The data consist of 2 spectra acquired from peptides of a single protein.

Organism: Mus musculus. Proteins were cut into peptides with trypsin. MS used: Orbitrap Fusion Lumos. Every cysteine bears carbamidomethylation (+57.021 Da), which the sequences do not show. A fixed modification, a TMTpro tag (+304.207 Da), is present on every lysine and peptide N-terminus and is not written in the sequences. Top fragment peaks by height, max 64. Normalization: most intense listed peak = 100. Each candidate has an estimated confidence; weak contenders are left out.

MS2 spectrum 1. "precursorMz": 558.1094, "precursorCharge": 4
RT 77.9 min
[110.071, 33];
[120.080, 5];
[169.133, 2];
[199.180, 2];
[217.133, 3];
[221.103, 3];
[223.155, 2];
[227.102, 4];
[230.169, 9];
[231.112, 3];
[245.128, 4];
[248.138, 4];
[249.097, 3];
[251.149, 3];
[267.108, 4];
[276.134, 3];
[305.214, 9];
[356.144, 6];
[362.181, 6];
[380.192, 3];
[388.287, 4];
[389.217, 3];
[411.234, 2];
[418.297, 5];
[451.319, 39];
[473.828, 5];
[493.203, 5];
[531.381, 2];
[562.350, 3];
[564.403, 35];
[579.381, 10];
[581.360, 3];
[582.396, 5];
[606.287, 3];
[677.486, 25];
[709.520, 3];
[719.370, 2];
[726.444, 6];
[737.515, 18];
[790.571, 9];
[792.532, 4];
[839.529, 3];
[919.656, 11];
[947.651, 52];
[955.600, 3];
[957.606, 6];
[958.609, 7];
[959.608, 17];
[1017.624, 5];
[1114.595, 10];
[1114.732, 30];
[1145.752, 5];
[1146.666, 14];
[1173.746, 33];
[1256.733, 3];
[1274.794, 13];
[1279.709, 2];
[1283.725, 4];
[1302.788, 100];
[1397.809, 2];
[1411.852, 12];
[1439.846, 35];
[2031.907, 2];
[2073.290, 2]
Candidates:
- KPIPEEHLILK (almost certain)
Ion assignments:
[110.071, 33] [immonium H];
[120.080, 5] [unassigned];
[169.133, 2] [unassigned];
[199.180, 2] [unassigned];
[217.133, 3] [unassigned];
[221.103, 3] [unassigned];
[223.155, 2] [internal HL-CO];
[227.102, 4] [internal PE];
[230.169, 9] [unassigned];
[231.112, 3] [unassigned];
[245.128, 4] [unassigned];
[248.138, 4] [unassigned];
[249.097, 3] [internal EH-H2O];
[251.149, 3] [internal HL];
[267.108, 4] [internal EH];
[276.134, 3] [unassigned];
[305.214, 9] [cleaved tag];
[356.144, 6] [internal PEE];
[362.181, 6] [internal EHL-H2O];
[380.192, 3] [internal EHL];
[388.287, 4] [unassigned];
[389.217, 3] [unassigned];
[411.234, 2] [unassigned];
[418.297, 5] [unassigned];
[451.319, 39] [y1];
[473.828, 5] [unassigned];
[493.203, 5] [internal PEEH];
[531.381, 2] [unassigned];
[562.350, 3] [unassigned];
[564.403, 35] [y2];
[579.381, 10] [unassigned];
[581.360, 3] [unassigned];
[582.396, 5] [unassigned];
[606.287, 3] [internal PEEHL];
[677.486, 25] [y3];
[709.520, 3] [a1];
[719.370, 2] [internal PEEHLI];
[726.444, 6] [unassigned];
[737.515, 18] [b1];
[790.571, 9] [y4];
[792.532, 4] [unassigned];
[839.529, 3] [unassigned];
[919.656, 11] [a3];
[947.651, 52] [b3];
[955.600, 3] [unassigned];
[957.606, 6] [unassigned];
[958.609, 7] [unassigned];
[959.608, 17] [unassigned];
[1017.624, 5] [unassigned];
[1114.595, 10] [unassigned];
[1114.732, 30] [unassigned];
[1145.752, 5] [a5];
[1146.666, 14] [unassigned];
[1173.746, 33] [b5];
[1256.733, 3] [unassigned];
[1274.794, 13] [a6];
[1279.709, 2] [unassigned];
[1283.725, 4] [unassigned];
[1302.788, 100] [b6];
[1397.809, 2] [unassigned];
[1411.852, 12] [a7];
[1439.846, 35] [b7];
[2031.907, 2] [unassigned];
[2073.290, 2] [unassigned]

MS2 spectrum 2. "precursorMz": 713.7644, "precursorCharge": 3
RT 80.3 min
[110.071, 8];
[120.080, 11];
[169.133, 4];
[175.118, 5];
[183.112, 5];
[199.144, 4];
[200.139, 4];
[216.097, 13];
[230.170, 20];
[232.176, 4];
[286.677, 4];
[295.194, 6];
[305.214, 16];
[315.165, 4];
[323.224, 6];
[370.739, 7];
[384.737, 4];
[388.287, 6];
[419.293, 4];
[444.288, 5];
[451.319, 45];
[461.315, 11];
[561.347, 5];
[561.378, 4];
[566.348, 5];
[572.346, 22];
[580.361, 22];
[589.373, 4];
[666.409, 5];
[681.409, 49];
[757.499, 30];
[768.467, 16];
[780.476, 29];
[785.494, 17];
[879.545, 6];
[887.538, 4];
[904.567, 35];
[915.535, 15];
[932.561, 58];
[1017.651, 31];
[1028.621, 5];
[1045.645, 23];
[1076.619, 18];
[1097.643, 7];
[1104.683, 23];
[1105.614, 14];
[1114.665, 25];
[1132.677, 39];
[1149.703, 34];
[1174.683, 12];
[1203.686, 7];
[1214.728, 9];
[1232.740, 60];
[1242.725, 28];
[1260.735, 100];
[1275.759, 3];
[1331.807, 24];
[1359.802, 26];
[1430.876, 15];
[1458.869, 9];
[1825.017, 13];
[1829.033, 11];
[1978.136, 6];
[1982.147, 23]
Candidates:
- RQPVFISQVVTEK (almost certain)
Ion assignments:
[110.071, 8] [unassigned];
[120.080, 11] [immonium F];
[169.133, 4] [unassigned];
[175.118, 5] [unassigned];
[183.112, 5] [unassigned];
[199.144, 4] [internal VV];
[200.139, 4] [unassigned];
[216.097, 13] [internal SQ];
[230.170, 20] [unassigned];
[232.176, 4] [unassigned];
[286.677, 4] [b2-NH3(2+)];
[295.194, 6] [b2(2+)];
[305.214, 16] [cleaved tag];
[315.165, 4] [internal SQV];
[323.224, 6] [unassigned];
[370.739, 7] [unassigned];
[384.737, 4] [b4-NH3(2+)];
[388.287, 6] [unassigned];
[419.293, 4] [unassigned];
[444.288, 5] [unassigned];
[451.319, 45] [y1];
[461.315, 11] [b1];
[561.347, 5] [unassigned];
[561.378, 4] [a2];
[566.348, 5] [unassigned];
[572.346, 22] [b2-NH3];
[580.361, 22] [y2];
[589.373, 4] [b2];
[666.409, 5] [unassigned];
[681.409, 49] [y3];
[757.499, 30] [a4];
[768.467, 16] [b4-NH3];
[780.476, 29] [y4];
[785.494, 17] [b4];
[879.545, 6] [y5];
[887.538, 4] [unassigned];
[904.567, 35] [a5];
[915.535, 15] [b5-NH3];
[932.561, 58] [b5];
[1017.651, 31] [a6];
[1028.621, 5] [b6-NH3];
[1045.645, 23] [b6];
[1076.619, 18] [y7-H2O];
[1097.643, 7] [unassigned];
[1104.683, 23] [a7];
[1105.614, 14] [unassigned];
[1114.665, 25] [b7-H2O];
[1132.677, 39] [b7];
[1149.703, 34] [unassigned];
[1174.683, 12] [unassigned];
[1203.686, 7] [unassigned];
[1214.728, 9] [unassigned];
[1232.740, 60] [a8];
[1242.725, 28] [b8-H2O];
[1260.735, 100] [b8];
[1275.759, 3] [unassigned];
[1331.807, 24] [a9];
[1359.802, 26] [b9];
[1430.876, 15] [a10];
[1458.869, 9] [b10];
[1825.017, 13] [unassigned];
[1829.033, 11] [unassigned];
[1978.136, 6] [unassigned];
[1982.147, 23] [unassigned]

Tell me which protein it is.
Protein transport protein Sec31A (Sec31a, Q3UPL0).

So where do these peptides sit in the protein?
RQPVFISQVVTEK (423-435), KPIPEEHLILK (1120-1130).

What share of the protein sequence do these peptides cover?
A total of 24 of 1230 residues (2%).